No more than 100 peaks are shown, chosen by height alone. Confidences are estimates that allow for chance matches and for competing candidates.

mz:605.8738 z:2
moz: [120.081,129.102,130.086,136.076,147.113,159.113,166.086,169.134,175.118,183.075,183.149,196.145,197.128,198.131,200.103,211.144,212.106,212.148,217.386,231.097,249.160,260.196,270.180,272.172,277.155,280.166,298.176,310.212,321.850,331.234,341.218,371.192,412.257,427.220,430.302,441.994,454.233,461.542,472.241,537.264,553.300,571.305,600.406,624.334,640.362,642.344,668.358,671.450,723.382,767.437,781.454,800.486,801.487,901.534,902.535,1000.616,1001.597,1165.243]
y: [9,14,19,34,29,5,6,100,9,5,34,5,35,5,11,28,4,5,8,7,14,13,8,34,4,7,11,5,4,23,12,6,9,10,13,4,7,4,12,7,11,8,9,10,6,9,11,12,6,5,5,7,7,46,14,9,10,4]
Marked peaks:
- y1-H2O, 129.102
- y1-NH3, 130.086
- y1, 147.113
- a2, 183.149
- b2, 211.144
- b2 isotope, 212.148
- y2, 260.196
- int(GLV), 270.180
- int(PVT-H2O), 280.166
- int(PVT), 298.176
- b3, 310.212
- y3, 331.234
- int(AGLV), 341.218
- int(EAGL), 371.192
- int(PVTE), 427.220
- y4, 430.302
- y6, 600.406
- a7, 640.362
- b7, 668.358
- y7, 671.450
- y8, 800.486
- y8 isotope, 801.487
- y9, 901.534
- y9 isotope, 902.535
ID: IPVTEAGLVAIK - 99%
PTMs: none; Formula: C56H99N13O16; Monoisotopic mass: 1209.7333 Da; Precursor error: -0.2 ppm; Cleavages seen: 10 of 11; Neutral mass: 1209.733 Da; Order taken from the database: I1-P2

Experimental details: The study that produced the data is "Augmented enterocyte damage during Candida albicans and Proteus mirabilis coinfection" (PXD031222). The study covers Candida albicans and Proteus mirabilis HI4320. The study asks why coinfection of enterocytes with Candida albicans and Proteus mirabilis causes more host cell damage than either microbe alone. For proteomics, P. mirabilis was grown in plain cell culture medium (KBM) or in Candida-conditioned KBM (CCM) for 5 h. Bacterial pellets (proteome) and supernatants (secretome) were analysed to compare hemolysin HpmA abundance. Sample details: strain: HI4320; medium: KBM cell culture medium; treatment: none (unconditioned medium); time: 5 h. The sample was digested using trypsin. The spectra were recorded on Q Exactive HF.